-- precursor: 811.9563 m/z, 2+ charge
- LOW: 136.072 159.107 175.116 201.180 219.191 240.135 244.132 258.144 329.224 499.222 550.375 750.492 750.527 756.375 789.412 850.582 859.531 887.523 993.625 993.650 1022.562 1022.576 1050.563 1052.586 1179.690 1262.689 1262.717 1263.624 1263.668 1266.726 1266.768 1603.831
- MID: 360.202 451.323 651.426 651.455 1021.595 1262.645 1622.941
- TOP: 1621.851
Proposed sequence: ISGVSGEGSVVTVK[+304.2054]
Chance of being right: 0.90
Not ruled out: none in contention
Modified residues: an iTRAQ 8-plex tag on K14; Formula: C63[13C]7H123N18[15N]O24; Matched intensity: 13%; Observed mass: 1621.898 Da; Residues the ladder does not order: I1-G3, G6-E7, G8-V10, T12-V13
Marked peaks: y3 = 651.43, y1 = 451.32, y10 = 1266.73, y4 = 750.49, y7 = 993.63, y9 = 1179.69, b3-H2O = 240.14, b3 = 258.14

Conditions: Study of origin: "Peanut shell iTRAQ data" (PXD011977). Sample source (organism): Arachis hypogaea. Sample conditions: run type: fraction series; material: shell; extract: high-pH reversed-phase peptide fraction; itraq channels: mixed treatment conditions. Proteins were digested with trypsin. Instrument of acquisition: TripleTOF 5600.